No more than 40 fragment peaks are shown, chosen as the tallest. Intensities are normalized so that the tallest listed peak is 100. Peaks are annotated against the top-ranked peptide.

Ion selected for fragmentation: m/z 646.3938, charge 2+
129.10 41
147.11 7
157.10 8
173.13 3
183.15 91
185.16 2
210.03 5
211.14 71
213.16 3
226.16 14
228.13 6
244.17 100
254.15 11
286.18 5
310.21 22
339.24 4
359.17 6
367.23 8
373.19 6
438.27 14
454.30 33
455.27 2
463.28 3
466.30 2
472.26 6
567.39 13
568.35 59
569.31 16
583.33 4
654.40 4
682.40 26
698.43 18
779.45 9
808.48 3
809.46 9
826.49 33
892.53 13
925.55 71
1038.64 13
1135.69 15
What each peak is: y1 +K 147.11 | y2 +P 244.17 | y4 +PI 454.30 | y5 +L 567.39 | y6 +M 698.43 | y7 +Q 826.49 | y8 +V 925.55 | y8++ 463.28 | y9 +I 1038.64 | y10 +P 1135.69 | y10++ 568.35 | b2 +GV 157.10 | b3 +P 254.15 | b4 +I 367.23 | b5 +V 466.30 | y3-H2O 339.24 | y7-NH3 809.46 | a2 129.10 | a3 226.16 | int PI-CO 183.15 | int IV-CO 185.16 | int PI 211.14 | int IV 213.16 | int VQ 228.13 | int VPI 310.21 | int VQM 359.17 | int QML 373.19 | int PIVQ 438.27 | int MLPI 455.27 | int IVQM 472.26 | int PIVQM 569.31 | int PIVQML 682.40
Candidates:
* GVPIVQMLPIPK: 0.99
Mods: none; Elemental formula: C61H106N14O14S; Cleavages seen: 9 of 11; From protein: DNA gyrase subunit A (gyrA, Q55738); Protein positions: 586-597; Observed mass: 1290.773 Da; Stretches of unproven order: G1-V2, P9-I10

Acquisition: The sample was sourced from Synechocystis sp. PCC 6803 substr. GT-I. Sample details: strain: PCC 6803 substrain GT-I; material: cells; medium: BG-11; setting: turbidostat photobioreactor, artificial day-night light regime, 7% CO2. enzyme=trypsin. The spectra come from Q Exactive HF, and fragmentation was by HCD.